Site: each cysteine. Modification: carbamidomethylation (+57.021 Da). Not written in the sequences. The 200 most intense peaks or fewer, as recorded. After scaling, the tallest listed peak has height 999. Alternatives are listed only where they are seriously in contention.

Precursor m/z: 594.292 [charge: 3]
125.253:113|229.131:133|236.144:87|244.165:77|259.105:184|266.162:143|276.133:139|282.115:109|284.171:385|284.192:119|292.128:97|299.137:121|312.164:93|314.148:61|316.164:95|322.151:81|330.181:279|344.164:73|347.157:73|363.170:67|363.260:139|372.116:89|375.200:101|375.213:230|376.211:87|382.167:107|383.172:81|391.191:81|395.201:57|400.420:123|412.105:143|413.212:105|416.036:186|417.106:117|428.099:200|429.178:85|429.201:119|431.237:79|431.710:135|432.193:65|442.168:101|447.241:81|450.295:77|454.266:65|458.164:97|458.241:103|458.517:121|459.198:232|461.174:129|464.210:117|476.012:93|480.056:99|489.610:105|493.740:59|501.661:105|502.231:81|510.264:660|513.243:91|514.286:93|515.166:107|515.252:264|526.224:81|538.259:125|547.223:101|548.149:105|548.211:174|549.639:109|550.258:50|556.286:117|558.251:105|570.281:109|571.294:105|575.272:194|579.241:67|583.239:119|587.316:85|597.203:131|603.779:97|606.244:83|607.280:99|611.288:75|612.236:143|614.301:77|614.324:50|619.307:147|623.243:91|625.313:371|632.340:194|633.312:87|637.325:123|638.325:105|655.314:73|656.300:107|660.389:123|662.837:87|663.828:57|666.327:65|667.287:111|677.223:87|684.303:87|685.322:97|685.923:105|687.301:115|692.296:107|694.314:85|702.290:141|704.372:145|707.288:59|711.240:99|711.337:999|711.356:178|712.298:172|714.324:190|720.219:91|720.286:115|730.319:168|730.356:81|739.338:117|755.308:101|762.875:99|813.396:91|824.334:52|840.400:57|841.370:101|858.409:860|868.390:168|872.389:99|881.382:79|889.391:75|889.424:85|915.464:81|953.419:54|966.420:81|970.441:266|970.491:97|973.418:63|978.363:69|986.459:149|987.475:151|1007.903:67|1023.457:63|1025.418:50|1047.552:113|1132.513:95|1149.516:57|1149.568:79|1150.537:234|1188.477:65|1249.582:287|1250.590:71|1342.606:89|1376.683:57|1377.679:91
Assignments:
* 284.171 = y2
* 413.212 = y3
* 510.264 = y4
* 711.337 = y6
* 858.409 = y7
* 986.459 = y8
* 493.740 = y8++
* 1149.516 = y9
* 575.272 = y9++
* 632.340 = b6
* 266.162 = y2-H2O
* 395.201 = y3-H2O
* 607.280 = y5-NH3
* 694.314 = y6-NH3
* 840.400 = y7-H2O
* 841.370 = y7-NH3
* 1132.513 = y9-NH3
* 515.252 = b5-H2O
* 614.324 = b6-H2O
* 375.200 = int(VFQ)
* 526.224 = int(YQFS)
Call: ASVFQVYQFSNPEHK (confident)
Formula: C82H117N21O24
Theoretical neutral mass: 1779.8580 Da
Share of listed intensity explained: 25%
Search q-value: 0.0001
Residues whose order the peaks leave open: A1-V6, S10-N11, H14-K15

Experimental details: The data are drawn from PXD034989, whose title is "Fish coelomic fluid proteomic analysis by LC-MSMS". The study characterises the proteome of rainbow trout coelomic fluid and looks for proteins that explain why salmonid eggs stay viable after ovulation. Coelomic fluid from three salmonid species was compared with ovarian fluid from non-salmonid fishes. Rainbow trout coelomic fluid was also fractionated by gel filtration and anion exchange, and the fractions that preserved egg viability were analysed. The protease here was trypsin. Recorded on timsTOF Pro.